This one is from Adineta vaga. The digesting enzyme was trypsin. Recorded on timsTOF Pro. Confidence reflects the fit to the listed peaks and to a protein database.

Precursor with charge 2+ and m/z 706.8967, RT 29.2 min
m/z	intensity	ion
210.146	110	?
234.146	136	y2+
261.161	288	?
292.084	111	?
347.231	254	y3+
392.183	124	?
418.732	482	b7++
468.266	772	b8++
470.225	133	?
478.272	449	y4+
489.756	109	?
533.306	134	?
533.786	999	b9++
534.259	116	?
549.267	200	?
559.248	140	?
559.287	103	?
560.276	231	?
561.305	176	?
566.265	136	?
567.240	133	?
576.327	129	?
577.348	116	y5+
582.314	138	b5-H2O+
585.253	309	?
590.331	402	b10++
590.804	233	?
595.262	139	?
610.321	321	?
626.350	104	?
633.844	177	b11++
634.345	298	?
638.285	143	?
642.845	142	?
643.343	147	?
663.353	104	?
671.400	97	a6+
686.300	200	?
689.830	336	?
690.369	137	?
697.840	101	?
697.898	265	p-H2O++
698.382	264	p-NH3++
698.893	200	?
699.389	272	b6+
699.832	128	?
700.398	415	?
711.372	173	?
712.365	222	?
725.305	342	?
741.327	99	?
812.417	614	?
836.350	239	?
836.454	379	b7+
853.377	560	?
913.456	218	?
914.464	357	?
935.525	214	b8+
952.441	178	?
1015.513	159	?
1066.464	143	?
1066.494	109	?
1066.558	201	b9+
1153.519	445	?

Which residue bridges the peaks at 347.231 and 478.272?
Between the peaks lies a gap of 131.041, matching methionine (M), for which the residue mass is 131.040.

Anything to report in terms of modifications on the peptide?
No, none.

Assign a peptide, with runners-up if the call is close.
QFRPAVHVMISK
P(correct): 0.99